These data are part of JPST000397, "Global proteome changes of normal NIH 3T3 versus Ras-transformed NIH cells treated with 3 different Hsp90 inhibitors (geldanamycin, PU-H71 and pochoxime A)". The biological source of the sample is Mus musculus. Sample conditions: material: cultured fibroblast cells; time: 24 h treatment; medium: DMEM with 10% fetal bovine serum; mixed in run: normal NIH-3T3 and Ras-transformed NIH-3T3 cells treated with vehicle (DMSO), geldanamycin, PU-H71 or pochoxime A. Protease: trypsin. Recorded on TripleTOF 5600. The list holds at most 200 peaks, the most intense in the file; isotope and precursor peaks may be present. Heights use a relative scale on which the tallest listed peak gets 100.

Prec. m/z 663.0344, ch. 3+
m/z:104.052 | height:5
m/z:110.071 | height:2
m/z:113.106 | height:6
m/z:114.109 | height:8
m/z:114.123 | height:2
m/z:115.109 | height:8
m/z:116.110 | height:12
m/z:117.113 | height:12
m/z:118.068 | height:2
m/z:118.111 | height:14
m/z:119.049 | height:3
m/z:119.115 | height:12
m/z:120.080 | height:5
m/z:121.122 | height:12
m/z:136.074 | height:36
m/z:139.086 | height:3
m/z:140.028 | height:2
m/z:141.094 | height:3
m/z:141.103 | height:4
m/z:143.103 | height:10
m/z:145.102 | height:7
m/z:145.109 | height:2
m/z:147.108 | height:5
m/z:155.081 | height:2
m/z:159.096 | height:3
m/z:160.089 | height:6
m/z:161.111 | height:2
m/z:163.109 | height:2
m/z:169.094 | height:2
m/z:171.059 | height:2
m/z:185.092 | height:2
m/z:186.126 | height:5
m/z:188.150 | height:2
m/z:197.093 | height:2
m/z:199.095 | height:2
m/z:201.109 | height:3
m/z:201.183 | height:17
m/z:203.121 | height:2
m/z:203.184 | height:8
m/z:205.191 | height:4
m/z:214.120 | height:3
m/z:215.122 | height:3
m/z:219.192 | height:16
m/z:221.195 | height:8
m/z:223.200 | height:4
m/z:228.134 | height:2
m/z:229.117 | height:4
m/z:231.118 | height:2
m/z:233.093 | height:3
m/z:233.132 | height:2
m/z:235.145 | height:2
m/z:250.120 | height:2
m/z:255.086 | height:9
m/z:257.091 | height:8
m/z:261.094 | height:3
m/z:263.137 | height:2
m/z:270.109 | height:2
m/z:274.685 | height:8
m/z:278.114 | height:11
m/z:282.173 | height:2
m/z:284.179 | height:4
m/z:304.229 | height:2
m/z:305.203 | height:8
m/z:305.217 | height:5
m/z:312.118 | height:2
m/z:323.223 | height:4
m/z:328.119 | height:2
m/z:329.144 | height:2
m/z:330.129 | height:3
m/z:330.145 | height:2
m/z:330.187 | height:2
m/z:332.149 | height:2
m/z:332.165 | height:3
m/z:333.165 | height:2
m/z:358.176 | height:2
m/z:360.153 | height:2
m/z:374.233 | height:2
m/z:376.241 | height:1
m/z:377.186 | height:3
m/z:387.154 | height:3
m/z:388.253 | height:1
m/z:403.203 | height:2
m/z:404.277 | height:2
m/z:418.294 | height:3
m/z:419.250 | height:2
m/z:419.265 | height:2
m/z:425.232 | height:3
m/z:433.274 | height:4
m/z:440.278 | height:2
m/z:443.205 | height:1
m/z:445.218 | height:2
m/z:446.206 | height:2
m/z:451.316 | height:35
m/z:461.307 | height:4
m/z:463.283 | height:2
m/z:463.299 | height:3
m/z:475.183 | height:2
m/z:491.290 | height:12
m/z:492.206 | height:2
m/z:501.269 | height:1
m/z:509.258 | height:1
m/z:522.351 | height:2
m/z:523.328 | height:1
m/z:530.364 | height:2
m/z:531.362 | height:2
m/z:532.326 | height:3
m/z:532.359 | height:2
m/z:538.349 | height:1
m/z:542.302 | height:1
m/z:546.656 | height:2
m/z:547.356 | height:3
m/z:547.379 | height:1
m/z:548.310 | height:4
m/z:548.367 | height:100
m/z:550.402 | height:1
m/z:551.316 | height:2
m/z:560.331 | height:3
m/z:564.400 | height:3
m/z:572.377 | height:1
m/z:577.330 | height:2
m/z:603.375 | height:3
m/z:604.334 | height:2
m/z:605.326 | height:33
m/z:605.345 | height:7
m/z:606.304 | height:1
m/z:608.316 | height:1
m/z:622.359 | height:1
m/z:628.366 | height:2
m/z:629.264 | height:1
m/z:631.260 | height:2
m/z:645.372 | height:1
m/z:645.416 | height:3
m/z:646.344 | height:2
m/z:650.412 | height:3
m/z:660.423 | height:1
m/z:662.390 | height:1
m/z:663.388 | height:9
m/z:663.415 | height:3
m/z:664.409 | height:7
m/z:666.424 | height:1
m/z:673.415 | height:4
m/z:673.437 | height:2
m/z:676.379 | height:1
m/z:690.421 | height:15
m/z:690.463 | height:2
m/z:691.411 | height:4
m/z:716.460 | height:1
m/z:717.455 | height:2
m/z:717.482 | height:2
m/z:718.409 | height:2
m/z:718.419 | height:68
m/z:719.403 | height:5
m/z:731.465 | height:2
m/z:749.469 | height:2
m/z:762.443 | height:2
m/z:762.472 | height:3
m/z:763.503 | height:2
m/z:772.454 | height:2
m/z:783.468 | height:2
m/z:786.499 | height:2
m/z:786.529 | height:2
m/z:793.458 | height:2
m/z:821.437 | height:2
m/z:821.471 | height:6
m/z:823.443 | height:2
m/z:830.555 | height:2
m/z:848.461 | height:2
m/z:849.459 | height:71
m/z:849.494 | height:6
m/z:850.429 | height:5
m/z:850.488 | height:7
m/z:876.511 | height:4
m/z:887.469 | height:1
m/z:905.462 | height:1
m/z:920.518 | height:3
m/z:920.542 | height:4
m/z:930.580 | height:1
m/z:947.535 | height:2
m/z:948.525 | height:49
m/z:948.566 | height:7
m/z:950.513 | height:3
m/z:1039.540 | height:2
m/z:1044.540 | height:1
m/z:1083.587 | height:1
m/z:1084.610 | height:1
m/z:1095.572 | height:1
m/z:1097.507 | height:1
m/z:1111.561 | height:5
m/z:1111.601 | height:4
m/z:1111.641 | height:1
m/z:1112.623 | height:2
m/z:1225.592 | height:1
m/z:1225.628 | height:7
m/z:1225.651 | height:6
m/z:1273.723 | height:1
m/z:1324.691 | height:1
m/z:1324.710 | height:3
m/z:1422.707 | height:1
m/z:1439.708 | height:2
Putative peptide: (itraq8)-WGGIMVYNVDPK(itraq8) (0.99)
Chemical formula: C78[13C]14H143N21[15N]2O23S
Share of listed intensity explained: 54%
Cleavages seen: 11 of 11
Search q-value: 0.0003
From protein: GPI-anchor transamidase component PIGS (Pigs, Q6PD26)
Assigned peaks: 104.052 [immonium M], 113.106 [reporter ion], 114.109 [reporter ion], 115.109 [reporter ion], 116.110 [reporter ion], 117.113 [reporter ion], 118.111 [reporter ion], 119.115 [reporter ion], 121.122 [reporter ion], 136.074 [immonium Y], 228.134 [int. GGI], 235.145 [int. VY-CO], 263.137 [int. VY], 274.685 [y2++], 278.114 [int. YN], 329.144 [int. NVD], 451.316 [y1], 463.299 [a1], 491.290 [b1], 492.206 [int. YNVD], 548.310 [b2], 548.367 [y2], 577.330 [a3], 605.326 [b3], 645.372 [y3-H2O], 690.421 [a4], 718.419 [b4], 762.472 [y4], 849.459 [b5], 876.511 [y5], 948.525 [b6], 1083.587 [a7], 1111.601 [b7], 1225.628 [b8], 1324.710 [b9], 1422.707 [b10-NH3], 1439.708 [b10]